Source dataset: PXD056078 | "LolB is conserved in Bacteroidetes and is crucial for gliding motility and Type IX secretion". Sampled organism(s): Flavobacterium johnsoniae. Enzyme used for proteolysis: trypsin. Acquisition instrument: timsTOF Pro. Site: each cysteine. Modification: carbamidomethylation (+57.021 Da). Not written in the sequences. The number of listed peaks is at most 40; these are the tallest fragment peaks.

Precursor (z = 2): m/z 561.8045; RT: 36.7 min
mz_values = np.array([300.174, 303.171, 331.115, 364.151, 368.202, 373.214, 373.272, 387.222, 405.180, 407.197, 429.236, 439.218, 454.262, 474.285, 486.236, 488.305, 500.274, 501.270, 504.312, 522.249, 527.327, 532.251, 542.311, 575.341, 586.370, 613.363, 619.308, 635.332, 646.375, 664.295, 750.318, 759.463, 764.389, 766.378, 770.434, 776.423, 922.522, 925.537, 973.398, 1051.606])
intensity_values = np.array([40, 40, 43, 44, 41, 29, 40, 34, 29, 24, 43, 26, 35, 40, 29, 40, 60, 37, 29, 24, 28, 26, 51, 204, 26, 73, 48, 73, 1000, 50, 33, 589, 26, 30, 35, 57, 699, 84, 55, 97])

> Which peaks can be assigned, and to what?
y4+	488.305
y5+	575.341
y6+	646.375
y7+	759.463
y8+	922.522
b3+	364.151
b7+	750.318
internal SDLL	429.236

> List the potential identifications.
* AEYIASDLLK (prob. 0.99)